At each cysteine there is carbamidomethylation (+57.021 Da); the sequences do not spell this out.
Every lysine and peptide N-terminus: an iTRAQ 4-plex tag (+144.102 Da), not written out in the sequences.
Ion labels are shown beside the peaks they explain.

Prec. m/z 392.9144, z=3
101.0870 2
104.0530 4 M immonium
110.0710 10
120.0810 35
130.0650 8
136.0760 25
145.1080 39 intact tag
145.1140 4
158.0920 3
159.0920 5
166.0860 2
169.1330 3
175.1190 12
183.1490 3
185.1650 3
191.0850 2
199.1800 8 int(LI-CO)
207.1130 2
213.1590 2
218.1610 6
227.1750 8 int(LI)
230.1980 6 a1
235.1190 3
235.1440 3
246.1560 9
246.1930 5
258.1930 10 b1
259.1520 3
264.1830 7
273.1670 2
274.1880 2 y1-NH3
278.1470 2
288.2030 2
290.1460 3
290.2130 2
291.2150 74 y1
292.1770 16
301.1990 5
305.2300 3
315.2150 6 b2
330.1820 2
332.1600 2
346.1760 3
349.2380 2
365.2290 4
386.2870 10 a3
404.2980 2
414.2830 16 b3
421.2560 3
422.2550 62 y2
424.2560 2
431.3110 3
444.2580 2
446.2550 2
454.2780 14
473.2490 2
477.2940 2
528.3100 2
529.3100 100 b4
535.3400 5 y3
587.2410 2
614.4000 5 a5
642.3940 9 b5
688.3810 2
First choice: IGVDLIMK
Conf.: secure
Modifications: only the fixed ones | Chemical formula: C48[13C]6H97N11[15N]2O13S | Precursor error: +1.9 ppm | Matched intensity: 60% | Backbone bonds with an ion: 7 of 7 | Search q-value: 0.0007 | Protein match: Eukaryotic translation initiation factor 3 subunit F (Eif3f, Q9DCH4) | Species: Mus musculus | Observed mass: 1175.721 Da

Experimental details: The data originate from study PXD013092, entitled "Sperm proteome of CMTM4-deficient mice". The sample comes from Mus musculus. Experimental condition: material: sperm; itraq mix: Cmtm4 knockout and wild type. Digested with trypsin. The spectra were recorded on Q Exactive.